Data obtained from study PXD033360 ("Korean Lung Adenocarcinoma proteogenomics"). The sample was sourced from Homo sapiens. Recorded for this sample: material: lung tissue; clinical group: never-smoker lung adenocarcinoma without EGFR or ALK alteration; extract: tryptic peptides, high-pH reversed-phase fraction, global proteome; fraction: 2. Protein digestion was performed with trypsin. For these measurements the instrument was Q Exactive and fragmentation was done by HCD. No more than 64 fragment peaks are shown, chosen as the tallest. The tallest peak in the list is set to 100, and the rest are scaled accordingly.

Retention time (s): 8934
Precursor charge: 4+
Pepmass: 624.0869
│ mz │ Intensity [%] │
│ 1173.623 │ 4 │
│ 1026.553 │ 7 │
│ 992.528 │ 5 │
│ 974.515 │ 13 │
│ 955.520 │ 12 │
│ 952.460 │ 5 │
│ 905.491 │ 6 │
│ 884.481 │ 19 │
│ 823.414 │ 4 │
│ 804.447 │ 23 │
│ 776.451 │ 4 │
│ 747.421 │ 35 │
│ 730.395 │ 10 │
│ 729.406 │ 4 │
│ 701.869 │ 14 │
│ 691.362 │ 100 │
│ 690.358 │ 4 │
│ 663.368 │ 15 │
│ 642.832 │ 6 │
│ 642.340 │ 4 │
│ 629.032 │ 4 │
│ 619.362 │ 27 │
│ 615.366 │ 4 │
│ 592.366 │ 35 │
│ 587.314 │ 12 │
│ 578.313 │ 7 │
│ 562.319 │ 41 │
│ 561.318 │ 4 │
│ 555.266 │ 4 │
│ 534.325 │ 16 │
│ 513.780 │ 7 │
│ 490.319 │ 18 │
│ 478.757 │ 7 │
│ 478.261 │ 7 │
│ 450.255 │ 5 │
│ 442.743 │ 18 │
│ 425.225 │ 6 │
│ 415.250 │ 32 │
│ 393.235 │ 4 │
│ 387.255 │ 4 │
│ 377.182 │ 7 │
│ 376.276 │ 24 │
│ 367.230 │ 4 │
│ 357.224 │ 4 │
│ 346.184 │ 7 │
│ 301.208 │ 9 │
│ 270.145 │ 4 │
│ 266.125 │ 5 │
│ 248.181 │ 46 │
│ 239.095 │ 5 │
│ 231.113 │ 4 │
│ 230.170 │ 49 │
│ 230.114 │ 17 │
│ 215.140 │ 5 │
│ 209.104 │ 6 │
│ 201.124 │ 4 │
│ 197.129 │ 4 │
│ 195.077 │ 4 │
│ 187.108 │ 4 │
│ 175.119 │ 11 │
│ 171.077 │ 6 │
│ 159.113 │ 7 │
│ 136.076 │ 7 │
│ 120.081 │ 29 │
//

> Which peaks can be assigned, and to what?
| m/z | ion |
|---|---|
| 120.081 | Imm-F |
| 159.113 | int SV-CO |
| 187.108 | int SV |
| 197.129 | int LT-H2O |
| 201.124 | int VT |
| 209.104 | int AH |
| 215.140 | int LT |
| 230.114 | int TQ |
| 230.170 | intact tag |
| 266.125 | int HQ |
| 301.208 | b1+ |
| 376.276 | y1+ |
| 377.182 | int TQF |
| 387.255 | a2+ |
| 415.250 | b2+ |
| 442.743 | y5++ |
| 478.261 | y6++ |
| 490.319 | y2+ |
| 513.780 | y7++ |
| 534.325 | a3+ |
| 562.319 | b3+ |
| 578.313 | y8-H2O++ |
| 587.314 | y8++ |
| 619.362 | y3+ |
| 642.340 | y9-H2O++ |
| 642.832 | y9-NH3++ |
| 663.368 | a4+ |
| 691.362 | b4+ |
| 701.869 | y10++ |
| 729.406 | y4-H2O+ |
| 730.395 | y4-NH3+ |
| 747.421 | y4+ |
| 776.451 | a5+ |
| 804.447 | b5+ |
| 884.481 | y5+ |
| 905.491 | b6+ |
| 955.520 | y6+ |
| 974.515 | b7-H2O+ |
| 992.528 | b7+ |
| 1026.553 | y7+ |
| 1173.623 | y8+ |

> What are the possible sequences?
(tmt)-ANFELTSVTQFAAHQENK(tmt) (prob. 0.99)

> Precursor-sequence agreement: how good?
The error is +4.8 ppm, given a calculated m/z of 624.0839.

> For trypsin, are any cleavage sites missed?
It has none.

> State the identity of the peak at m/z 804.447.
The ion at m/z 804.447 is b5+, corresponding to the first 5 residues (ANFEL), charge 1+.